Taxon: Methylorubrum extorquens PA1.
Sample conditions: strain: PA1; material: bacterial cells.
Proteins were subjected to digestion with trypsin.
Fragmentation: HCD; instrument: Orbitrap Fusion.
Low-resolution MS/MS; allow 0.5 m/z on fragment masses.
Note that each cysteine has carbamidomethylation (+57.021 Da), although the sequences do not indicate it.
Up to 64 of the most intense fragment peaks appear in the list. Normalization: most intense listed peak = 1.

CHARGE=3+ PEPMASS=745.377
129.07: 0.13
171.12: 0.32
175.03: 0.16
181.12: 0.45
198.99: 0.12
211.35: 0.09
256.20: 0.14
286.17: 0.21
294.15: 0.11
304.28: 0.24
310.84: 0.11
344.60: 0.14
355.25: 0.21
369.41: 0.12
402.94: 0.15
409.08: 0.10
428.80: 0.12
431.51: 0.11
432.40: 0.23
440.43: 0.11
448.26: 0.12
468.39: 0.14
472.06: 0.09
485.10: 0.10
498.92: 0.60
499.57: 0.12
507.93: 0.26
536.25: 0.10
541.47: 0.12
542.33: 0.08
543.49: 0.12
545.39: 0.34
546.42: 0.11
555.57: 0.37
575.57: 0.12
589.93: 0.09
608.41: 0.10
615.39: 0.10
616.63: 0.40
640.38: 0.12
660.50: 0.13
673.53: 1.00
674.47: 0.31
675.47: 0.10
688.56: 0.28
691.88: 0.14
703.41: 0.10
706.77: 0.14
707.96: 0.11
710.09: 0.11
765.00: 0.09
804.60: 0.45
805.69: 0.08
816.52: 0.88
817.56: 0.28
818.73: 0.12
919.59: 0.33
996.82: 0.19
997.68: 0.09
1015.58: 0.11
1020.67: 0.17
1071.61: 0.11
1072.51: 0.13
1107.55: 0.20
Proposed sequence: IPSAVGYQPTLSTDMGALQER (almost certain)
Chemical formula: C96H156N26O33S | Backbone bonds with an ion: 14 of 20 | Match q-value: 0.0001 | From protein: ATP synthase subunit beta (atpD, A0A1S1P256) | Protein positions: 284-304 | Measured neutral mass: 2233.109 Da | Residues whose order the peaks leave open: I1-P2, S3-A4, G6-Y7, P9-T10, L11-S12, E20-R21
Interpreted peaks: 211.35 = b2 | 304.28 = y2 | 369.41 = b4 | 402.94 = y7++ | 432.40 = y3 | 440.43 = a5 | 468.39 = b5 | 498.92 = b10-H2O++ | 507.93 = b10++ | 545.39 = y4 | 546.42 = y4 13C | 555.57 = b11-H2O++ | 616.63 = y5 | 660.50 = a7 | 673.53 = y6 | 674.47 = y6 13C | 688.56 = b7 | 710.09 = y13++ | 804.60 = y7 | 805.69 = y7 13C | 816.52 = b8 | 817.56 = b8 13C | 919.59 = y8 | 1020.67 = y9